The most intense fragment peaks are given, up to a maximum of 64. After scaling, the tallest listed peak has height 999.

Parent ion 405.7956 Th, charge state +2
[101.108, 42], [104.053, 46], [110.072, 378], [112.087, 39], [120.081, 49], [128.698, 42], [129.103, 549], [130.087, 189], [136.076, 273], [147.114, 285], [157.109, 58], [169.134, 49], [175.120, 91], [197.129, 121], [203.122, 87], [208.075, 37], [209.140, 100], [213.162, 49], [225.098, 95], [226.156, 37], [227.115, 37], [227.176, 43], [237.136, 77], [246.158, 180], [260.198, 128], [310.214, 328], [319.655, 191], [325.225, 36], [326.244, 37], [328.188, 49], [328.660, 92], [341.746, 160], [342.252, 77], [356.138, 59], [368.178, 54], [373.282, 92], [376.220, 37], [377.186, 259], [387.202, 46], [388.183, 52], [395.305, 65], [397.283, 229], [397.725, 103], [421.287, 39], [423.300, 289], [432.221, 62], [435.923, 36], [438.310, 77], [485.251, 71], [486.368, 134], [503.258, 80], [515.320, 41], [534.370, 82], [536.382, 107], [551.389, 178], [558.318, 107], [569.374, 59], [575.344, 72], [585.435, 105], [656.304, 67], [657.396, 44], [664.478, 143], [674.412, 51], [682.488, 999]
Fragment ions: y(1) +K = 147.114; y(2) +L = 260.198; y(3) +I = 373.282; y(4) +I = 486.368; y(5) +V = 585.435; y(6) +P = 682.488; y(6)++ = 341.746; b(2) +KP = 226.156; b(3) +V = 325.225; b(4) +I = 438.310; b(5) +I = 551.389; b(6) +L = 664.478; y(1)-H2O = 129.103; y(1)-NH3 = 130.087; b(4)-NH3 = 421.287; b(5)-NH3 = 534.370; a(1) = 101.108; precursor-NH3++ = 397.283; internal PVI = 310.214; internal VII = 326.244; internal PVII = 423.300; internal PVIIL = 536.382
Candidate peptides:
* KPVIILK - very strong, 99%
Formula: C40H75N9O8
Monoisotopic mass: 809.5739 Da
Error: +3.4 ppm
Bond coverage: 6 of 6
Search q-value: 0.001

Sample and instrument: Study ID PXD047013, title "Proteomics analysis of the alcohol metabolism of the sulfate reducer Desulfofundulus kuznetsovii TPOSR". The origin of the sample is Desulfofundulus sp. TPOSR. Enzymatic digestion was performed using trypsin. Which instrument and fragmentation? Orbitrap Exploris 480 and HCD.